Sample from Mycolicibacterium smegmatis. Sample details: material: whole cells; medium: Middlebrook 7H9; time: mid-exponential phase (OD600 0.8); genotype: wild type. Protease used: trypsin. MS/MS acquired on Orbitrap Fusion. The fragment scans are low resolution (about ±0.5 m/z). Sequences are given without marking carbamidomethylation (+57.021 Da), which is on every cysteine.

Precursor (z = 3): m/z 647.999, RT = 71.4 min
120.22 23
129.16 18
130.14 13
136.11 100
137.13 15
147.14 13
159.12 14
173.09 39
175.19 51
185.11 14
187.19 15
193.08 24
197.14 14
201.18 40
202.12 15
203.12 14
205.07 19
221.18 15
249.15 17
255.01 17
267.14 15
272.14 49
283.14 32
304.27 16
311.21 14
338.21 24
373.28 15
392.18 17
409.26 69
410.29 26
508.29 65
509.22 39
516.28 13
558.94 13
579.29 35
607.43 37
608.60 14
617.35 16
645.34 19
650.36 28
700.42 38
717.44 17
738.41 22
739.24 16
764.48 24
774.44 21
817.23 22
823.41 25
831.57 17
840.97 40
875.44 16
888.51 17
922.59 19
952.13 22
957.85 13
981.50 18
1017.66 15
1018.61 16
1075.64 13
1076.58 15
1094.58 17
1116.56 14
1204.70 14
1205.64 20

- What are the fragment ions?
  y1 +R 175.19, y2 +P 272.14, y5 +VVH 607.43, y5^2+ 304.27, y6 +M 738.41, b3 +(pyro)-QLL 338.21, b6 +AVH 645.34, b7 +E 774.44, b8 +T 875.44, b10 +AE 1075.64, b11 +E 1204.70, a2 197.14, a6 617.35, b4-17 or y3-17 392.18, y3 or b4 409.26, y4 or b5 508.29, y5 iso1 608.60

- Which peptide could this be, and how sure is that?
  (pyro)-QLLAVHETAEEMVVHPR (secure, 99%)